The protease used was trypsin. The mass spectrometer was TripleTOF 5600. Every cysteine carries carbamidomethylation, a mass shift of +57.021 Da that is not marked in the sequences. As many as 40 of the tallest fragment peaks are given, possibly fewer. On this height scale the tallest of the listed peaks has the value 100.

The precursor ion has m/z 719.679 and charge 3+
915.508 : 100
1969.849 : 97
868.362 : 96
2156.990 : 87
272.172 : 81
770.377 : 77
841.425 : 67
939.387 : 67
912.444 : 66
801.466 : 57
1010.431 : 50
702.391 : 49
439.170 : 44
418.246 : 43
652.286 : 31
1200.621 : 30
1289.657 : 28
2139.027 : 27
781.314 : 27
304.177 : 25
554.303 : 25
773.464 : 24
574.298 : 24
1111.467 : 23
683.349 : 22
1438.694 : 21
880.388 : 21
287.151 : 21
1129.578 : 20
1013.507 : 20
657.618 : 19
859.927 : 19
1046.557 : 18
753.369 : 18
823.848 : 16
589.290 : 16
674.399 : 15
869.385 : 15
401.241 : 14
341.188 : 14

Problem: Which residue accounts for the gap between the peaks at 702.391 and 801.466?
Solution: Gap: 99.075 | Match: valine (V) | Residue mass: 99.068

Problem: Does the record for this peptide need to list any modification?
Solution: Yes, the peptide is modified: phosphorylation on S17.

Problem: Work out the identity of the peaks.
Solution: 272.17 [y2]; 439.17 [y3]; 652.29 [y5]; 781.31 [y6]; 868.36 [y7]; 939.39 [y8]; 1010.43 [y9]; 1111.47 [y10]; 304.18 [b2]; 702.39 [b6]; 801.47 [b7]; 401.24 [b7^2]; 915.51 [b8]; 1046.56 [b9]; 574.30 [b10^2]; 1289.66 [b12]; 753.37 [b14^2]; 859.93 [b16^2]; 341.19 [y3-H3PO4]; 554.30 [y5-H3PO4]; 683.35 [y6-H3PO4]; 770.38 [y7-H3PO4]; 841.43 [y8-H3PO4]; 912.44 [y9-H3PO4]; 1013.51 [y10-H3PO4]; 287.15 [b2-NH3]; 1129.58 [b10-H2O]; 1200.62 [b11-H2O]; 674.40 [a6]; 773.46 [a7]

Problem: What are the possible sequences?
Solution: {"FRPSTIVNMTAASENVS(+79.97)PR": "99%"}